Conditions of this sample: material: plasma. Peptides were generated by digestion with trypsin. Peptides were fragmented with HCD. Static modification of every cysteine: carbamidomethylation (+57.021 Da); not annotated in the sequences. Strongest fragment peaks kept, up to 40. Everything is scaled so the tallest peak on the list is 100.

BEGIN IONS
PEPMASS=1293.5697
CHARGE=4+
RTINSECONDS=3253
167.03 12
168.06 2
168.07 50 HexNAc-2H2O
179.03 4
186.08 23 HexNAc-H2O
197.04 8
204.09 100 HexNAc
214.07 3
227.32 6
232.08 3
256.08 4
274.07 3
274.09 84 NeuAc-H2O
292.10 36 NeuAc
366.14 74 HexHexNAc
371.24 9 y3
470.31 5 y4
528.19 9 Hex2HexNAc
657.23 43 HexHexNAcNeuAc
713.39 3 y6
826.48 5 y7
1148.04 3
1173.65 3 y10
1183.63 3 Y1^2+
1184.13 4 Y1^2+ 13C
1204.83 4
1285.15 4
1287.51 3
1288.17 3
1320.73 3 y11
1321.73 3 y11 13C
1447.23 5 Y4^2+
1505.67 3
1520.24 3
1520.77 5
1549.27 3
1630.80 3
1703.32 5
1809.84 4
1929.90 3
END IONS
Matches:
1. VSNQTLSLFFTVLQDVPVR carrying about 3008 Da of N-glycan of unsettled composition | high